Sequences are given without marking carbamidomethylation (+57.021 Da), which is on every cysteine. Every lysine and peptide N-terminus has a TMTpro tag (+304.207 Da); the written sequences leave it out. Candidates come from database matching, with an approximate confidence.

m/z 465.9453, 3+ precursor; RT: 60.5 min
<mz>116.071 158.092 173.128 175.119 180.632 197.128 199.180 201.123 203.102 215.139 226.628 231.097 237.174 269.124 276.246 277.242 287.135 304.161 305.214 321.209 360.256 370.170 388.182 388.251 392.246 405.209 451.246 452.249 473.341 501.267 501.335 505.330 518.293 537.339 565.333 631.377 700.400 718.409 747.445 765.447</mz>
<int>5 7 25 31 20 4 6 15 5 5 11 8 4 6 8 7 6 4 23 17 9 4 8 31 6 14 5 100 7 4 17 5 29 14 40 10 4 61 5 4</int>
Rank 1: M(+15.99)LISILTER, 0.99
Modifications: oxidation on M1; Calculated monoisotopic mass: 1394.8128 Da; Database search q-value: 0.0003; Protein match: Annexin A3 (ANXA3, P12429); Location: 40-48; Order not shown by the fragments: none
Peak labels: 175.119 (y1), 304.161 (y2), 405.209 (y3), 518.293 (y4), 631.377 (y5), 718.409 (y6), 452.249 (b1), 565.333 (b2), 765.447 (b4), 158.092 (y1-NH3), 287.135 (y2-NH3), 388.182 (y3-NH3), 501.267 (y4-NH3), 700.400 (y6-H2O), 501.335 (b2-CH4SO), 747.445 (b4-H2O), 537.339 (a2), 173.128 (internal IS-CO), 197.128 (internal LT-H2O), 201.123 (internal IS), 203.102 (internal TE-CO), 215.139 (internal LT), 231.097 (internal TE), 305.214 (tag ion)

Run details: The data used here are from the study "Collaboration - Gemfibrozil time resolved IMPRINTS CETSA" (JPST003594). Biological source: Homo sapiens. Experimental condition: strain: PC3; fraction: 18. The peptides result from digestion with trypsin. These are HCD spectra acquired on Q Exactive.